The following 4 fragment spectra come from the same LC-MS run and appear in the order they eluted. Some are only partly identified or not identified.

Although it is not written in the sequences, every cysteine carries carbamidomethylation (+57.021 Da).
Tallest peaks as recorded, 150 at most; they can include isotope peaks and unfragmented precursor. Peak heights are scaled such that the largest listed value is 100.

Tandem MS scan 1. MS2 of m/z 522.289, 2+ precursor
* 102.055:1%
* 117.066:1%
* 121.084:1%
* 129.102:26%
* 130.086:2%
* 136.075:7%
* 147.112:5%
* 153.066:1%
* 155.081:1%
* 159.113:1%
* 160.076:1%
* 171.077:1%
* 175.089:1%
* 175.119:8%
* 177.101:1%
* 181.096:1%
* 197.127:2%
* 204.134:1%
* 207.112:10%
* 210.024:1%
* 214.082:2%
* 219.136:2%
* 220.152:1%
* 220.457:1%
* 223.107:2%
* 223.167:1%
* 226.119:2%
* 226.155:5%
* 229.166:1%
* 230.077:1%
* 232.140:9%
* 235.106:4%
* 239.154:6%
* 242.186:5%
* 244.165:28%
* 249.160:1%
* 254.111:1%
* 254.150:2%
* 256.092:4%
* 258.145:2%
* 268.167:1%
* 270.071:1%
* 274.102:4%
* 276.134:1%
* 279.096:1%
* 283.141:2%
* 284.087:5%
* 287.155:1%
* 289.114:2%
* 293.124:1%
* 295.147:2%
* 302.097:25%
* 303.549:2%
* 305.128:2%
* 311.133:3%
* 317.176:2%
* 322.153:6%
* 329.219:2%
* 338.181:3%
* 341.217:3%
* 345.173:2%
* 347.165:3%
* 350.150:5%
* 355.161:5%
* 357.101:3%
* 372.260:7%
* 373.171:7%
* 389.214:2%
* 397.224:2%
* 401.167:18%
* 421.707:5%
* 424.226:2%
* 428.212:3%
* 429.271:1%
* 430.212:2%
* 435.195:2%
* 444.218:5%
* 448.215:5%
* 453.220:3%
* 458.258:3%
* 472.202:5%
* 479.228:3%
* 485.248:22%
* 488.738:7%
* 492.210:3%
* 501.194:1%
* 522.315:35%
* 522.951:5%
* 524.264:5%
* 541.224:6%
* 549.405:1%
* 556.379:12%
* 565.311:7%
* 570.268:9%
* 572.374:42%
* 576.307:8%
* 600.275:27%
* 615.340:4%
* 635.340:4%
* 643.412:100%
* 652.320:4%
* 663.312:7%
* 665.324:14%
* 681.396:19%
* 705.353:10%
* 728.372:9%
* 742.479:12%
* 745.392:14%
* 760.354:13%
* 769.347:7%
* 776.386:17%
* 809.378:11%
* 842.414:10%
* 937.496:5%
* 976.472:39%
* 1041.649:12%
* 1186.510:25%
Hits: {"[Formyl]-TGDVASLKPK": "90%"}
Calculated monoisotopic mass: 1042.5659 Da
Peak identities: 102.055 a1 | 129.102 y1-18 | 130.086 y1-17 | 147.112 y1 | 226.155 y2-18 | 244.165 y2 | 258.145 int(VAS) | 274.102 a3 | 284.087 b3-18 | 302.097 b3 | 329.219 int(SLK) | 372.260 y3 | 373.171 a4 | 401.167 b4 | 472.202 b5 | 541.224 b6-18 | 572.374 y5 | 643.412 y6 | 742.479 y7

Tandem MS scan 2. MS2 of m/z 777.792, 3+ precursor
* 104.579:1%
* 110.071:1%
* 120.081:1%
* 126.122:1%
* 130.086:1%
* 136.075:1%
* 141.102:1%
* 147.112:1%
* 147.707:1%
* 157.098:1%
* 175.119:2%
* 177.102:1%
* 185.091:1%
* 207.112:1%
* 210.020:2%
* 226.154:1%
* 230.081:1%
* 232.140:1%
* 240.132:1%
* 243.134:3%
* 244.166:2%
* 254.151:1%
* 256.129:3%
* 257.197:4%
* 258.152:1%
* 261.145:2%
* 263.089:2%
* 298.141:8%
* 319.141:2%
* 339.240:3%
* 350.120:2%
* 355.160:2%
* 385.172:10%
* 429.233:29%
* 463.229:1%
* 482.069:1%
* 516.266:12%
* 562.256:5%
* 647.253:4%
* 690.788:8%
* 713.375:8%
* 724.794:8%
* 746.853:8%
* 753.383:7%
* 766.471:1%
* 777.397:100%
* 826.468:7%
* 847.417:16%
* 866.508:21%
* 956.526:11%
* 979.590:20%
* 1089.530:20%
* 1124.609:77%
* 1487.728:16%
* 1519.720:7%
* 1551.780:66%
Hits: {"IGPVKSGINIKVPAAGSAANIQPK as its M+1 isotope": "90%"}
Calculated monoisotopic mass: 2329.3482 Da; Source protein: Flagellar associated protein (CHLRE_02g077800v5, A0A2K3E0C1)
Peak identities: 130.086 y1-17 | 147.112 y1 | 226.154 y2-18 | 240.132 int(PAA) | 244.166 y2 | 254.151 int(GPV) | 866.508 b9 | 956.526 y10 | 979.590 b10 | 1124.609 y12

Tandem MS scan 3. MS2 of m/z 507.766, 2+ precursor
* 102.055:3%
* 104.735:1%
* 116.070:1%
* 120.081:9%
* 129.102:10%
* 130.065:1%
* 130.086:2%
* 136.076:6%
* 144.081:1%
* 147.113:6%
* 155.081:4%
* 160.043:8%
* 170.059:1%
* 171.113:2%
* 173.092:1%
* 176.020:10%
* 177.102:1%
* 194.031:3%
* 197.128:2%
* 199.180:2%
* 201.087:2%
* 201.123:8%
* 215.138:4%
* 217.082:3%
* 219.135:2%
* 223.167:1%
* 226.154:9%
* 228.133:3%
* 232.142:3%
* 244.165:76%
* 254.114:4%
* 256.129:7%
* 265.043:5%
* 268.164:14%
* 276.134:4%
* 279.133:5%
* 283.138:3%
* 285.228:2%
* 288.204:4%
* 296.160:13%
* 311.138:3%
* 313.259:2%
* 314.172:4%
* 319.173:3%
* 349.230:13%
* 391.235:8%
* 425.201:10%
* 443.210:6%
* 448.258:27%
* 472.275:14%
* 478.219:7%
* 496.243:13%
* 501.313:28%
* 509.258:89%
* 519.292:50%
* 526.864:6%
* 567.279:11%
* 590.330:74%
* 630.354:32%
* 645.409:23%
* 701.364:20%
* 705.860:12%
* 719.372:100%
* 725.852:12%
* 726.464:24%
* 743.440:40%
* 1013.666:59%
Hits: {"EAIE[Dehydrated]AAGFPK": "50%", "E[Dehydrated]AIEAAGFPK": "30%"}
Peak identities under the best match: 102.055 a1 | 120.081 immonium F | 129.102 y1-18 | 130.086 y1-17 | 147.113 y1 | 173.092 a2 | 201.087 b2 | 226.154 y2-18 | 244.165 y2 | 254.114 int(E[Dehydrated]AA) | 276.134 int(AGF) | 296.160 b3-18 | 311.138 int(E[Dehydrated]AAG) | 314.172 b3 | 391.235 y3 | 425.201 b4 | 448.258 y4 | 496.243 b5 | 519.292 y5 | 567.279 b6 | 590.330 y6 | 701.364 y7

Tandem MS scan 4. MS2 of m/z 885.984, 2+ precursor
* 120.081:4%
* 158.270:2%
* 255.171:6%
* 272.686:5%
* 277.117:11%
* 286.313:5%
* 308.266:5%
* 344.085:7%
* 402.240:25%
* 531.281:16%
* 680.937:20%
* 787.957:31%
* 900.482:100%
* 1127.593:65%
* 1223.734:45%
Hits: {"[Formyl]-LLFELGGIPERELEK": "40%"}
Peak identities: 120.081 immonium F | 255.171 b2 | 277.117 int(FE) | 402.240 b3 | 531.281 b4 | 900.482 y7

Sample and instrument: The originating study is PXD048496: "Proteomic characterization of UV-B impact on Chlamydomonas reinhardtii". Sample origin: Chlamydomonas reinhardtii. The study examines how UV-B exposure changes the proteome of the green alga Chlamydomonas reinhardtii, with attention to photoprotection and light-harvesting complex proteins. Cells were exposed to UV-B or kept under a UV-B-blocking filter, both under dim white light, for 16 h, in three biological replicates each. Experimental condition: material: cells, membrane-enriched pellet; treatment: UV-B; time: 16 h; medium: High Salt Medium. The proteins had been digested by trypsin. What were the spectra measured on? Q Exactive HF.